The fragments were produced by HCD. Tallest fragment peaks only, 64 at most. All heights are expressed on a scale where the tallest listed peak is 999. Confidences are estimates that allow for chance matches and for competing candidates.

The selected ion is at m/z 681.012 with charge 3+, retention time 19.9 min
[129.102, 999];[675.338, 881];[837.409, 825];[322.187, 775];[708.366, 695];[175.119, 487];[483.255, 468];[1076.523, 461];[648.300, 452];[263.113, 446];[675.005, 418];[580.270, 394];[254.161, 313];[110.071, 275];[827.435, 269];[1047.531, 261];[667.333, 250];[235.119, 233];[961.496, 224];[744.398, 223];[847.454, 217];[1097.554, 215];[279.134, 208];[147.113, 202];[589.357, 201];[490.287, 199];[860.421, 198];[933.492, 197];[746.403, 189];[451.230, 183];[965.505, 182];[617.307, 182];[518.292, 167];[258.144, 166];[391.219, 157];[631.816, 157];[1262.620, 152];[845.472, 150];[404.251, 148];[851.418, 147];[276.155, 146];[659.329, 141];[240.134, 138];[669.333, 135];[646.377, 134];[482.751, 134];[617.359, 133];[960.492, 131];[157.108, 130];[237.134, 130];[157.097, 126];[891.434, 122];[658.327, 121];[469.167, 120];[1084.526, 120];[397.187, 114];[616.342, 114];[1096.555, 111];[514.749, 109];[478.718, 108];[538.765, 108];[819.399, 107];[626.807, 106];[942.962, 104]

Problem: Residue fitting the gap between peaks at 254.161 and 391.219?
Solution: Gap 137.058: histidine (H), residue mass 137.059.

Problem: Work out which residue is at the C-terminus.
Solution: R (arginine).

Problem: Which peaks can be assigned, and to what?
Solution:
Imm-H: 110.071
int(VG-CO): 129.102
int(VG): 157.097
y1-H2O: 157.108
y1: 175.119
int(PH): 235.119
b2-NH3: 237.134
int(KE-H2O): 240.134
b2: 254.161
int(KE): 258.144
y2: 322.187
b3: 391.219
y3: 451.230
y7^2+: 483.255
b4: 490.287
b11^2+: 538.765
y4: 580.270
b5: 589.357
b6: 646.377
b13-H2O^2+: 658.327
b13^2+: 667.333
parent-H2O^3+: 675.005
parent-NH3^3+: 675.338
y5: 708.366
y6-H2O: 819.399
y6: 837.409
b9: 847.454
b16-H2O^2+: 851.418
b16^2+: 860.421
y17^2+: 942.962
b10: 961.496
y7: 965.505
b11: 1076.523

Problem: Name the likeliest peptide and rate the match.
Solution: RPHVVGSGGNDKEKEEFR (firm)

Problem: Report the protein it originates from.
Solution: Serine/threonine-protein kinase MARK2 (MARK2, Q7KZI7), residues 669 to 686.

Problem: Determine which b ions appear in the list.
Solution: b2, b3, b4, b5, b6, b9, b10, b11, b13 and b16.